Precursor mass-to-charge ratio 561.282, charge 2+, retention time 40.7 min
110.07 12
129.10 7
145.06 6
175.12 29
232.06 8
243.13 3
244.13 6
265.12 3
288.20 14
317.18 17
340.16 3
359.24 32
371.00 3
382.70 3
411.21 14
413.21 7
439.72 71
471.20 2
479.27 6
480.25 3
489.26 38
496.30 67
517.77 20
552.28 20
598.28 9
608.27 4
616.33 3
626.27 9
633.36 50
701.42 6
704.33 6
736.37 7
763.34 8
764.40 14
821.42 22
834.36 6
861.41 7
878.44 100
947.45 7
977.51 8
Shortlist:
1) SGVGGMHHALR, probability 90%
Calculated mass: 1120.5560 Da; Explained intensity: 92%; Backbone bonds with an ion: 10 of 10; Protein's organism: Homo sapiens; Order not fixed by the main ion series: none
Fragment assignments: 175.12 (y1); 288.20 (y2); 359.24 (y3); 496.30 (y4); 633.36 (y5); 317.18 (y5²⁺); 764.40 (y6); 382.70 (y6²⁺); 821.42 (y7); 411.21 (y7²⁺); 878.44 (y8); 439.72 (y8²⁺); 977.51 (y9); 489.26 (y9²⁺); 517.77 (y10²⁺); 145.06 (b2); 244.13 (b3); 626.27 (b7); 763.34 (b8); 834.36 (b9); 947.45 (b10); 479.27 (y4-NH3); 616.33 (y5-NH3); 861.41 (y8-NH3); 340.16 (b5-H2O); 471.20 (b6-H2O); 608.27 (b7-H2O); 598.28 (a7); 552.28 (precursor-H2O²⁺); 110.07 (imm H)

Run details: The sample was prepared from Homo sapiens. Fragmentation was done with HCD.